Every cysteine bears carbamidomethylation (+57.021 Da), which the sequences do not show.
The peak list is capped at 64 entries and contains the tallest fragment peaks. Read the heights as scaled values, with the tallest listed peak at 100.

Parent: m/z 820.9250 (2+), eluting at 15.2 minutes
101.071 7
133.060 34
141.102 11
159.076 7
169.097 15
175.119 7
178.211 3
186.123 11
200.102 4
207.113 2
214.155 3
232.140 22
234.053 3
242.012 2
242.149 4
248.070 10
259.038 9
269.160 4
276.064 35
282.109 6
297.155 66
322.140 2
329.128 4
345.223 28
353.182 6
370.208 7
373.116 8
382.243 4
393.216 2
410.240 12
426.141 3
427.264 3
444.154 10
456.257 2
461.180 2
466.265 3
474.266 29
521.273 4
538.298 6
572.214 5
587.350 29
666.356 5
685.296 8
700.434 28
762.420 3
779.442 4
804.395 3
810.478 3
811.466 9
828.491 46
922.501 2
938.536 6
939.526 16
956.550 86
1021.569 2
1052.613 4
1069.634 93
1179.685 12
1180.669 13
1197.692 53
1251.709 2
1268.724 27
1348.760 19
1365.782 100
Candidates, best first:
1) DCPAQLQQLLELGR (0.99)
Modified residues: only the fixed ones
Formula: C69H117N21O23S
Explained intensity: 88%
Bonds covered: 12 of 13
Measured neutral mass: 1639.835 Da
Peak labels: 101.07 = immonium Q, 141.10 = int PA-28, 169.10 = int PA, 175.12 = y1, 200.10 = int AQ, 214.16 = int QL-28, 232.14 = y2, 242.15 = int QL, 248.07 = a2, 276.06 = b2, 297.16 = int PAQ, 329.13 = int CPA, 345.22 = y3, 370.21 = int QLQ, 373.12 = b3, 410.24 = int PAQL, 426.14 = b4-18, 444.15 = b4, 456.26 = y4-18, 474.27 = y4, 538.30 = int PAQLQ, 572.21 = b5, 587.35 = y5, 666.36 = int PAQLQQ, 685.30 = b6, 700.43 = y6, 810.48 = y7-18, 811.47 = y7-17, 828.49 = y7, 938.54 = y8-18, 939.53 = y8-17, 956.55 = y8, 1052.61 = y9-17, 1069.63 = y9, 1179.69 = y10-18, 1180.67 = y10-17, 1197.69 = y10, 1251.71 = y11-17, 1268.72 = y11, 1348.76 = y12-17, 1365.78 = y12

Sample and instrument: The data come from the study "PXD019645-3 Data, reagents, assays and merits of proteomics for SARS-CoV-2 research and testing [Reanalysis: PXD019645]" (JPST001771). Sample conditions: material: cells. The digestion used trypsin. The peptides were measured on Orbitrap Fusion Lumos.